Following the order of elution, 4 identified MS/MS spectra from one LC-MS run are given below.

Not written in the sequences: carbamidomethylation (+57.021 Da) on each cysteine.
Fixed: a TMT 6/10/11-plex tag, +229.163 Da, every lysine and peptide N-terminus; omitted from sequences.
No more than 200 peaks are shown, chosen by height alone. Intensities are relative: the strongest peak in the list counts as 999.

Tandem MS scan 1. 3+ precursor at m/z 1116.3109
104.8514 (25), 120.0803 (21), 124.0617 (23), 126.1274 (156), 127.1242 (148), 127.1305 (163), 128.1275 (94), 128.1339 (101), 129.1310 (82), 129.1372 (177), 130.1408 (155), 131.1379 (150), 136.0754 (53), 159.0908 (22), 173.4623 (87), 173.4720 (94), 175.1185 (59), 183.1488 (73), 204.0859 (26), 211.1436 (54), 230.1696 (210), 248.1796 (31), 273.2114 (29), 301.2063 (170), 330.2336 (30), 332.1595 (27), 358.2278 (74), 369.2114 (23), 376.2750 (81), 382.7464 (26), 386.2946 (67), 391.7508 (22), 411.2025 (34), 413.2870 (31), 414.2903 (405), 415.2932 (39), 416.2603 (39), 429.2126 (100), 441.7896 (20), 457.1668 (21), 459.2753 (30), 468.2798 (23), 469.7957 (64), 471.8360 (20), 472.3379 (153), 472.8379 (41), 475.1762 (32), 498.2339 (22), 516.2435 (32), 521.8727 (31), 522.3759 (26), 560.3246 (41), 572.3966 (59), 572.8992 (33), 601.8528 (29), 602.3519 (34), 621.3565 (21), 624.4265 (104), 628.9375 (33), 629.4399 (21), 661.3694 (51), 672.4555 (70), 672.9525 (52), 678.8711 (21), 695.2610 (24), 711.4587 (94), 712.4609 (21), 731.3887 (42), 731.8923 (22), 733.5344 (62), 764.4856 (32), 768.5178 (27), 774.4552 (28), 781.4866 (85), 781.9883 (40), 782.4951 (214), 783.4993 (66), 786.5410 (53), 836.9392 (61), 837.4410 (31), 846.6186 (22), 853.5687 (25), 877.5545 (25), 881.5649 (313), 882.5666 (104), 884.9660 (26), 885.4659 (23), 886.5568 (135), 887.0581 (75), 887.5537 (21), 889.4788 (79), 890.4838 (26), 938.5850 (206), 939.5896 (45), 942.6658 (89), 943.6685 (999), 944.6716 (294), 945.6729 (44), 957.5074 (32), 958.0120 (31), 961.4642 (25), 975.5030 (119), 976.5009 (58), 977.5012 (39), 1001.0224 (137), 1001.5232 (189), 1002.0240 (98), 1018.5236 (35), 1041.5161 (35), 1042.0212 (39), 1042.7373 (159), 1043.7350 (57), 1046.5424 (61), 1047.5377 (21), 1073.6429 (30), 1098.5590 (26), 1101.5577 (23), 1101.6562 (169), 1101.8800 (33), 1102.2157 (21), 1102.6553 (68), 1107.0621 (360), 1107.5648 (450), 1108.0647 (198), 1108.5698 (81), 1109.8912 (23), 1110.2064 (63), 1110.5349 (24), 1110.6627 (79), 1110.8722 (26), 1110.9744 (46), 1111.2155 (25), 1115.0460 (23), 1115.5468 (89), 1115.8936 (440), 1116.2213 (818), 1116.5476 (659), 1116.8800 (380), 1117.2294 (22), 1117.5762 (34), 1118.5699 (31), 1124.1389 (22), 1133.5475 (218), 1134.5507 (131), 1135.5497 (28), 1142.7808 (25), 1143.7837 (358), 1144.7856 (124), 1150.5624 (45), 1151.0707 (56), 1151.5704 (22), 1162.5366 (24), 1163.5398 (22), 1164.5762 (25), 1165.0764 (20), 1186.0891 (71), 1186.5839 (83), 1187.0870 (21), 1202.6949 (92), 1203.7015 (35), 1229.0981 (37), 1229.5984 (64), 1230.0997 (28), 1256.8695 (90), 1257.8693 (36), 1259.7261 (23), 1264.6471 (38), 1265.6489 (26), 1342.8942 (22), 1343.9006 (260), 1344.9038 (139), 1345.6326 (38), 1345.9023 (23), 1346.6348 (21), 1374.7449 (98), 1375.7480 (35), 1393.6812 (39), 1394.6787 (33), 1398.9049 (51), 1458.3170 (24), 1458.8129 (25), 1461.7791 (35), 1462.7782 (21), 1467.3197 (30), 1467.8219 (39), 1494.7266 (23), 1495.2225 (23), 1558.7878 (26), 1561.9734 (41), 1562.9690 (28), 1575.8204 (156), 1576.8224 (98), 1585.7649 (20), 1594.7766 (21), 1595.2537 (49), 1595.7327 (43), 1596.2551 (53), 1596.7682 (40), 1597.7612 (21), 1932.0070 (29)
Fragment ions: y4 943.6685, b2 414.2903, y6 1143.7837, b7 881.5649, y4 13C 944.6716, y8 1343.9006, b6 782.4951, cleaved tag 230.1696, b8 938.5850, tag reporter 129.1372, b1 301.2063, b9 1101.6562, tag reporter 127.1305, y5 1042.7373, tag reporter 126.1274, b14 1575.8204, tag reporter 130.1408, y4 2+ 472.3379, tag reporter 131.1379, tag reporter 127.1242, y8 13C 1344.9038, y11 2+ 886.5568, y6 13C 1144.7856, b4 624.4265, b7 13C 882.5666, tag reporter 128.1339, internal PLW[Dioxidation] 429.2126, b14 13C 1576.8224, b12 1374.7449, b5 711.4587, tag reporter 128.1275, b10 1202.6949, y7 1256.8695, y9 2+ 781.4866, tag reporter 129.1310, y1 376.2750, y11 2+ 13C 887.0581, internal IP-CO 183.1488, y8 2+ 672.4555, b9 13C 1102.6553, a2 386.2946, b6 13C 783.4993, y2 733.5344, y6 2+ 572.3966, y5 13C 1043.7350, internal IP 211.1436, imm Y 136.0754, y8 2+ 13C 672.9525, b8 13C 939.5896, y4 13C2 945.6729, y9 1561.9734, y4 2+ 13C 472.8379, y9 2+ 13C 781.9883, b2 13C 415.2932, y23 2+ 13C 1467.8219, y7 13C 1257.8693, b12 13C 1375.7480, b10 13C 1203.7015, b13 1461.7791, y7 2+ 628.9375, y6 2+ 13C 572.8992, b6-H2O 764.4856, internal PLW[Dioxidation]S 516.2435, y5 2+ 521.8727, y23 2+ 1467.3197, a1 273.2114, y9 13C 1562.9690, internal LW[Dioxidation] 332.1595, y5 2+ 13C 522.3759, b14-NH3 1558.7878, y23-H2O 2+ 13C 1458.8129, a7 853.5687, y11-H2O 2+ 877.5545, y23-H2O 2+ 1458.3170, internal PLSA 369.2114, b11 1259.7261, internal PLSAV 468.2798, y8 13C2 1345.9023, y3 846.6186, imm W 159.0908, y11 2+ 13C2 887.5537, b5 13C 712.4609, b13 13C 1462.7782, y7 2+ 13C 629.4399
Sequence: AIPLSAVGYTGDSNPLW[Dioxidation]SITVPLKK
Est. probability: 90%

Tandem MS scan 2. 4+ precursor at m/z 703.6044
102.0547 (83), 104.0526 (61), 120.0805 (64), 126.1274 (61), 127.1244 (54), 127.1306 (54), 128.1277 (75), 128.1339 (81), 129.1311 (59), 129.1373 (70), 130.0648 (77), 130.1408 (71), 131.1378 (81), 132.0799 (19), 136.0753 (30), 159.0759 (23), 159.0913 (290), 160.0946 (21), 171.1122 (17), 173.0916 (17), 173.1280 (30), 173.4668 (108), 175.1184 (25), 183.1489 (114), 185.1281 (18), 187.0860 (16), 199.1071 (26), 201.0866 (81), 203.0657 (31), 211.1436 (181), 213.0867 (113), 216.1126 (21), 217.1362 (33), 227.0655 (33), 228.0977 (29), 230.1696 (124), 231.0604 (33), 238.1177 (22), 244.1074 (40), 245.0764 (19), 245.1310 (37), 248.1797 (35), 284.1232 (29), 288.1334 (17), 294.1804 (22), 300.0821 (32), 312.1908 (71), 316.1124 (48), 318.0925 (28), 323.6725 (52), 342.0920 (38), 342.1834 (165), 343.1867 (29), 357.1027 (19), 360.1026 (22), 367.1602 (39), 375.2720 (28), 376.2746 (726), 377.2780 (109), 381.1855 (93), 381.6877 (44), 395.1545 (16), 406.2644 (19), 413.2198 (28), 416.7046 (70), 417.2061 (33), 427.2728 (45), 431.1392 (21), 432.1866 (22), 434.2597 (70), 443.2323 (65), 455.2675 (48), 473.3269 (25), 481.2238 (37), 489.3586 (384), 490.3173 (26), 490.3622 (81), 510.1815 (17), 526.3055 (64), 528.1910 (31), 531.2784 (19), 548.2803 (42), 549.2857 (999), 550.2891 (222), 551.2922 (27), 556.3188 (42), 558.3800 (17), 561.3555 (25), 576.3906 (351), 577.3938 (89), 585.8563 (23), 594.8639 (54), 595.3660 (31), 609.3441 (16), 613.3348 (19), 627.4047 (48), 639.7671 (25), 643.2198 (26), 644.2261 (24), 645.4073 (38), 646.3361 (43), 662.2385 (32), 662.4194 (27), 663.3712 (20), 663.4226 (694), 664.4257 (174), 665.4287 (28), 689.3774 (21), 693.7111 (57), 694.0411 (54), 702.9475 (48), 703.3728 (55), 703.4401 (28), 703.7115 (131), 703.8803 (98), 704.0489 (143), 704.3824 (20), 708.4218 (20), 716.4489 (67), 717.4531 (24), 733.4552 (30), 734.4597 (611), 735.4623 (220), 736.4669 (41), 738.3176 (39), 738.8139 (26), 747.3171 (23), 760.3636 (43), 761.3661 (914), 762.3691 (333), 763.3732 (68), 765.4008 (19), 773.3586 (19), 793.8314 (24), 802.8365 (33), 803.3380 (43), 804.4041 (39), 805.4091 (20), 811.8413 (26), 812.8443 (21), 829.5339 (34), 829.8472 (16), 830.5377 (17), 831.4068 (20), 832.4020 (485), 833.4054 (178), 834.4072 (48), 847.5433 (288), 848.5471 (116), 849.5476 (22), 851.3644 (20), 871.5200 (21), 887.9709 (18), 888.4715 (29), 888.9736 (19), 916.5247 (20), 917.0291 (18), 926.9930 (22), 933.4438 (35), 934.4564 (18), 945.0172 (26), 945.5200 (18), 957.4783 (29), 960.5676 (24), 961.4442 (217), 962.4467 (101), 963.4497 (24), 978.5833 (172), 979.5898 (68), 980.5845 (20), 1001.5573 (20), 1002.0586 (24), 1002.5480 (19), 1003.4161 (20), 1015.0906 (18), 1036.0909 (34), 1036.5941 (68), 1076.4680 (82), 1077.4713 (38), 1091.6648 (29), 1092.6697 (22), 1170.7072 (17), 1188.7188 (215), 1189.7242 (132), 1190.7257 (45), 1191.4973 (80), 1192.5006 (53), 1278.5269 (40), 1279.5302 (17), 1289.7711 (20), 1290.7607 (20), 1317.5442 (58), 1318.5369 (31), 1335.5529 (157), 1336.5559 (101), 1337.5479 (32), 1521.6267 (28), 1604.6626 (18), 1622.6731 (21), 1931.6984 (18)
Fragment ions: b3 549.2857, b5 761.3661, y1 376.2746, y4 663.4226, y5 734.4597, b6 832.4020, y2 489.3586, y3 576.3906, b5 13C 762.3691, imm W 159.0913, y6 847.5433, b3 13C 550.2891, y5 13C 735.4623, b7 961.4442, y9 1188.7188, internal PL 211.1436, b6 13C 833.4054, y4 13C 664.4257, y7 978.5833, internal PLM 342.1834, b11 1335.5529, y9 13C 1189.7242, cleaved tag 230.1696, y6 13C 848.5471, internal PL-CO 183.1489, internal DP 213.0867, y1 13C 377.2780, b7 13C 962.4467, b11 13C 1336.5559, y3 13C 577.3938, imm E 102.0547, b8 1076.4680, tag reporter 128.1339, y2 13C 490.3622, tag reporter 131.1378, internal AE 201.0866, b9 1191.4973, tag reporter 128.1277, tag reporter 130.1408, internal TPL 312.1908, b2 434.2597, tag reporter 129.1373, b5 13C2 763.3732, y7 13C 979.5898, y5-H2O 716.4489, internal TPLM 443.2323, imm F 120.0805, internal PLMIA 526.3055, tag reporter 126.1274, imm M 104.0526, tag reporter 129.1311, b11-H2O 1317.5442, tag reporter 127.1244, tag reporter 127.1306, y9 2+ 594.8639, b9 13C 1192.5006, internal DAE 316.1124, b6 13C2 834.4072, internal PLMI 455.2675, y9 13C2 1190.7257, b4 646.3361, y5 13C2 736.4669, internal GW 244.1074, b10 1278.5269, a6 804.4041, b8 13C 1077.4713, internal EDD-H2O 342.0920, y4-H2O 645.4073, internal LM 245.1310, a7 933.4438, y6-H2O 829.5339, internal LM-CO 217.1362, internal DD 231.0604, internal ED-H2O 227.0655, b11 13C2 1337.5479, internal DDS-H2O 300.0821, internal PDAED 528.1910, y9 2+ 13C 595.3660, internal DS 203.0657, b11-H2O 13C 1318.5369, y8 1091.6648, internal PLM 13C 343.1867, internal PDA 284.1232, internal DDS 318.0925, b12 1521.6267, y4 13C2 665.4287, b3 13C2 551.2922, internal PDAEDD 643.2198, internal TP 199.1071, internal PDAEDD 13C 644.2261, y7-H2O 960.5676, b7 13C2 963.4497, y5-H2O 13C 717.4531, y9-H2O 2+ 585.8563, internal AS 159.0759, y8 13C 1092.6697, y6 13C2 849.5476, internal TPL-H2O 294.1804, internal EDD 360.1026, internal SGWT 432.1866, imm W 13C 160.0946, internal DAED 431.1392, internal GW-CO 216.1126, b13 1622.6731, a6 13C 805.4091, y7 13C2 980.5845, y10 1289.7711, b3-H2O 531.2784, internal ED 245.0764, internal PLMIAS 613.3348, a2 406.2644, b13-H2O 1604.6626, internal IA 185.1281, y6-H2O 13C 830.5377, internal TP-CO 171.1122, internal WT 288.1334, internal AE-CO 173.0916, y3-H2O 558.3800, b10 13C 1279.5302, y9-H2O 1170.7072
Sequence: GFDPDAEDDSGWTPLMIASSIK with an M+1 precursor
Est. probability: 99%

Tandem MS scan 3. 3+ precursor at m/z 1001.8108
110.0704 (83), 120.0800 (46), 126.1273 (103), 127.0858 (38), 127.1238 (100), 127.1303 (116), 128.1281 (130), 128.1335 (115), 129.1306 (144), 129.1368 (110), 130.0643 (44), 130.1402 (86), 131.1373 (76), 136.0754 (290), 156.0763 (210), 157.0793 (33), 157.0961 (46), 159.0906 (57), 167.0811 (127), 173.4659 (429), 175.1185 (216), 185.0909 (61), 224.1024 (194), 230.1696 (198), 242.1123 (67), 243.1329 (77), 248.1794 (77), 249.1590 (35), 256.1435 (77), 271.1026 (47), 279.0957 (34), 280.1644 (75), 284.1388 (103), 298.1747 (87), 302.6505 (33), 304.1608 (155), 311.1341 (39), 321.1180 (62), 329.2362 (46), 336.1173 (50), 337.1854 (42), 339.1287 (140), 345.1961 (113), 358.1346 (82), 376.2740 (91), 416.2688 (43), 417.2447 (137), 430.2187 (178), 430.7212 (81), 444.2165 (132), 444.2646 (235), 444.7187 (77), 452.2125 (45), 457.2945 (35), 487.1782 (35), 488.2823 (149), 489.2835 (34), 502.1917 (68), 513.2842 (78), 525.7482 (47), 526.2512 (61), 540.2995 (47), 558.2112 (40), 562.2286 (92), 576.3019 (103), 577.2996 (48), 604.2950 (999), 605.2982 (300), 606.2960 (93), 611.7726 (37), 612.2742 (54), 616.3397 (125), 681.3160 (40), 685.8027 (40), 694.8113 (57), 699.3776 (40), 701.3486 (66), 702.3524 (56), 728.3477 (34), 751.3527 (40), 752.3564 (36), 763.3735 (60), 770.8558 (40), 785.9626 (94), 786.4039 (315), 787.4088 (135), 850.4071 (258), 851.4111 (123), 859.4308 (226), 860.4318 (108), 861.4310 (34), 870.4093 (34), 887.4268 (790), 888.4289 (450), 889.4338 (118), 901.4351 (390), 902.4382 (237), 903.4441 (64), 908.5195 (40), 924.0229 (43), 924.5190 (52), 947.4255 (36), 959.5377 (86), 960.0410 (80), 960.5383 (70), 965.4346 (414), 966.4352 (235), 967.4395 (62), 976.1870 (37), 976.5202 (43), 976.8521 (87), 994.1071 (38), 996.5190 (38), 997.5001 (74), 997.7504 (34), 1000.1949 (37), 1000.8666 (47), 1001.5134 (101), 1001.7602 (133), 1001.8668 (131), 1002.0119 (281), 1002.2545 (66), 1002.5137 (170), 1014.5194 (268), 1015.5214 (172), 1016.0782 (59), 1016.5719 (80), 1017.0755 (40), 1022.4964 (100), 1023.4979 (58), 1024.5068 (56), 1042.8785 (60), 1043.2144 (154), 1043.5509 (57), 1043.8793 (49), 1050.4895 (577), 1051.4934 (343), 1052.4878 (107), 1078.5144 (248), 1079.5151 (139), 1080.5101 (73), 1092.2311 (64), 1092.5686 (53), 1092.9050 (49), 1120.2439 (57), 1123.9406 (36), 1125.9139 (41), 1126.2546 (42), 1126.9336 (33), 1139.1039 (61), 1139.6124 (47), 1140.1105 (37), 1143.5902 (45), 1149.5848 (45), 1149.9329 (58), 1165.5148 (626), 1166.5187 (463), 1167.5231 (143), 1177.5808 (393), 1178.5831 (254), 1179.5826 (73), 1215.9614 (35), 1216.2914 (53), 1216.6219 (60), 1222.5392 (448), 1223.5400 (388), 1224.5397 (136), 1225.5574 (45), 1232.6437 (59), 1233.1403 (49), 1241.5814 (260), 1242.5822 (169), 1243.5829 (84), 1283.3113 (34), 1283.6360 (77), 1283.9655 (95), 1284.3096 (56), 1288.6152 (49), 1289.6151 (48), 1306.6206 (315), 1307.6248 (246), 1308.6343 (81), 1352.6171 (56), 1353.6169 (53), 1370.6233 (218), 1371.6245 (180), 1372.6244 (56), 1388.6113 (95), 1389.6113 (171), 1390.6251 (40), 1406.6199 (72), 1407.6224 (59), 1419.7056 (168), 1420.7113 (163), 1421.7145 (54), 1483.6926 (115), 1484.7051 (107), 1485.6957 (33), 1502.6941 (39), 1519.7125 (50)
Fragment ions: b3 604.2950, b5 887.4268, b7 1165.5148, b6 1050.4895, b7 13C 1166.5187, b5 13C 888.4289, b8 1222.5392, y8 965.4346, y10-CH4SO 1177.5808, y8-CH4SO 901.4351, b8 13C 1223.5400, b6 13C 1051.4934, y7-CH4SO 786.4039, y11-CH4SO 1306.6206, b3 13C 605.2982, imm Y 136.0754, y9-CH4SO 1014.5194, y10 1241.5814, y7 850.4071, y10-CH4SO 13C 1178.5831, y9 1078.5144, y11-CH4SO 13C 1307.6248, y8-CH4SO 13C 902.4382, b2 444.2646, y8 13C 966.4352, a5 859.4308, y11 1370.6233, y1 175.1185, cleaved tag 230.1696, internal GPS-H2O 224.1024, y11 13C 1371.6245, y9-CH4SO 13C 1015.5214, b10-H2O 13C 1389.6113, y10 13C 1242.5822, y12-CH4SO 1419.7056, y12-CH4SO 13C 1420.7113, y2 304.1608, y4 488.2823, tag reporter 129.1306, b7 13C2 1167.5231, y9 13C 1079.5151, y3 417.2447, b8 13C2 1224.5397, y7-CH4SO 13C 787.4088, tag reporter 128.1281, internal PS-H2O 167.0811, y5 616.3397, y7 13C 851.4111, b5 13C2 889.4338, tag reporter 127.1303, tag reporter 128.1335, b1 345.1961, tag reporter 129.1368, a5 13C 860.4318, b6 13C2 1052.4878, internal PW 284.1388, a3 576.3019, tag reporter 126.1273, a6 1022.4964, tag reporter 127.1238, b10-H2O 1388.6113, b3 13C2 606.2960, internal PWYD 562.2286, internal PSL 298.1747, tag reporter 130.1402, y10 13C2 1243.5829, y11-CH4SO 13C2 1308.6343, internal LE 243.1329, internal PW-CO 256.1435, tag reporter 131.1373, internal PSL-H2O 280.1644, y10-CH4SO 13C2 1179.5826, y9 13C2 1080.5101, b10 1406.6199, internal GPS 242.1123, b4 701.3486, y8-CH4SO 13C2 903.4441, y8 13C2 967.4395, internal PS 185.0909, y6 763.3735, b10 13C 1407.6224, a6 13C 1023.4979, imm W 159.0906, y11-H2O 1352.6171, y11 13C2 1372.6244, b4 13C 702.3524, a6 13C2 1024.5068, y12-CH4SO 13C2 1421.7145, y11-H2O 13C 1353.6169, b11 1519.7125, internal YDG 336.1173, internal PSLLE 540.2995, internal PS-CO 157.0961, a2 416.2688, b10-H2O 13C2 1390.6251, y6-CH4SO 699.3776, y8-H2O 947.4255, internal YD 279.0957, a5 13C2 861.4310, y4 13C 489.2835
Sequence: DVCPWYDGPSLLEYLDSM[Oxidation]QALER with an M+1 precursor
Est. probability: 99%

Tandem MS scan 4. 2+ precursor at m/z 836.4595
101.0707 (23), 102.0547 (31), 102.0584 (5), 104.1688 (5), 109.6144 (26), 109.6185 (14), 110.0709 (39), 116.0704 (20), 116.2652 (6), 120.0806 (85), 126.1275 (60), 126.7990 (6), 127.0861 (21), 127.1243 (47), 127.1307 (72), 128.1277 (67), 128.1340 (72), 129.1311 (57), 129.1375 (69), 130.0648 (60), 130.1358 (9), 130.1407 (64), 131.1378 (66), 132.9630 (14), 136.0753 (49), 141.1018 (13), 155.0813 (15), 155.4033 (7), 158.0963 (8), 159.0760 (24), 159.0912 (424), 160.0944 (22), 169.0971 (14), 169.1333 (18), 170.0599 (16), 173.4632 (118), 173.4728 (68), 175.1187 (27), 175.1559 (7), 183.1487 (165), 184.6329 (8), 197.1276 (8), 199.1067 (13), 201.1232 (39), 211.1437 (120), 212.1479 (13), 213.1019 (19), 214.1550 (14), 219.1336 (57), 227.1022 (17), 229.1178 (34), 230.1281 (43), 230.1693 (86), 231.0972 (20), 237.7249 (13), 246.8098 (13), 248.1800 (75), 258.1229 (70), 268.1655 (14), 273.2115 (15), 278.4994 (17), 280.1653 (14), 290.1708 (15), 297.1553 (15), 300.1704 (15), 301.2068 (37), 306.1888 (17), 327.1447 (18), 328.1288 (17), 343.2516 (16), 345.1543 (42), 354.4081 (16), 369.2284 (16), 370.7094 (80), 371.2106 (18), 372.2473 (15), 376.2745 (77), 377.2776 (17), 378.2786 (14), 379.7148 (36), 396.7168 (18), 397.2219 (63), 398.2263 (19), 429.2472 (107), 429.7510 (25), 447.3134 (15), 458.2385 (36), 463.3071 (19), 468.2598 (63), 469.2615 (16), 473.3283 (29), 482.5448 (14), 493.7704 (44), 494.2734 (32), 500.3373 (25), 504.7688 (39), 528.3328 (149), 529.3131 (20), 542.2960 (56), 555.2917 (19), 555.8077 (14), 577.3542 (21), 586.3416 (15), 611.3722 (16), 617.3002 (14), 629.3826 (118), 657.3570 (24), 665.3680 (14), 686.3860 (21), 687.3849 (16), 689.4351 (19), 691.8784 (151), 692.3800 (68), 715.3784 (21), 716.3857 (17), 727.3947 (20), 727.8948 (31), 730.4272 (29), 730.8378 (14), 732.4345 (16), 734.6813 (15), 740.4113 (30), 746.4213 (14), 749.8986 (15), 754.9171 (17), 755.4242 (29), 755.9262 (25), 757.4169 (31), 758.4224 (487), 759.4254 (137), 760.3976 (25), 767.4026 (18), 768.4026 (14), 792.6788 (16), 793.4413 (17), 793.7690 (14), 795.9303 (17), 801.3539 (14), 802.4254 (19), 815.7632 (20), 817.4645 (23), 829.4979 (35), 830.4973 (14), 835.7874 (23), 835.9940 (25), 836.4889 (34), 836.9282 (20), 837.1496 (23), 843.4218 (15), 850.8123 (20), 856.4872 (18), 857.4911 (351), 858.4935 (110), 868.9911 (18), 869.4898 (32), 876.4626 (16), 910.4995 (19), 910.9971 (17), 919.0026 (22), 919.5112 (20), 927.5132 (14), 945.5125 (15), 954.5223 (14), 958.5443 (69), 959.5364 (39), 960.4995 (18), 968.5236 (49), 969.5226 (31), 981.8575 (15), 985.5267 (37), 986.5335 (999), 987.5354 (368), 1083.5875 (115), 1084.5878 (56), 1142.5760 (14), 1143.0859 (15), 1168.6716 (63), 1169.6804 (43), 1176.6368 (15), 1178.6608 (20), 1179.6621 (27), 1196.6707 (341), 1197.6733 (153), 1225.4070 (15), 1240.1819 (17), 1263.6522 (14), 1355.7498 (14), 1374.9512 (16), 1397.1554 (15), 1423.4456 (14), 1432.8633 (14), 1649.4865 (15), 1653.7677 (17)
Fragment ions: b8 986.5335, b6 758.4224, imm W 159.0912, b8 13C 987.5354, b7 857.4911, b10 1196.6707, internal PI-CO 183.1487, b10 13C 1197.6733, b4 528.3328, b6 13C 759.4254, internal PI 211.1437, b5 629.3826, b9 1083.5875, b7 13C 858.4935, cleaved tag 230.1693, tag reporter 128.1340, tag reporter 127.1307, internal WA 258.1229, tag reporter 129.1375, a8 958.5443, tag reporter 128.1277, tag reporter 131.1378, tag reporter 130.1407, a10 1168.6716, internal PIWA 468.2598, internal PIW 397.2219, tag reporter 126.1275, tag reporter 129.1311, y2 219.1336, b9 13C 1084.5878, b8-H2O 968.5236, tag reporter 127.1243, internal WA-CO 230.1281, a10 13C 1169.6804, internal WAS 345.1543, y2-H2O 201.1232, b1 301.2068, y4-H2O 458.2385, a7 829.4979, internal EV 229.1178, b8-H2O 13C 969.5226, imm E 102.0547, b6-H2O 740.4113, a6 730.4272, b10-H2O 13C 1179.6621, a4 500.3373, internal AS 159.0760, imm W 13C 160.0944, y6 686.3860, b10-H2O 1178.6608, internal TE 231.0972, internal PIW 13C 398.2263, internal PIWAS 555.2917, internal WAS-H2O 327.1447, internal EP 227.1022, b5-H2O 611.3722, y6 13C 687.3849, internal PIWA 13C 469.2615, a1 273.2115, internal IW 300.1704, b2 372.2473, y3 290.1708, a7 13C 830.4973, internal PI 13C 212.1479, internal EP-CO 199.1067, tag reporter 130.1358
Sequence: AAGVTEVEPIWASL
Est. probability: 99%

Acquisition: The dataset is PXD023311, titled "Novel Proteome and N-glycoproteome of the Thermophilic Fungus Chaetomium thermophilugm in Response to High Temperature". Source species: Thermochaetoides thermophila. Experimental condition: strain: CGMCC 3.17990; material: mycelium; medium: CCM medium; time: 3 days growth; temperature: 30, 50 and 55 °C mixed in one TMT set; fraction: 15. Digestion was done with trypsin. Data were collected with HCD fragmentation on Q Exactive Plus.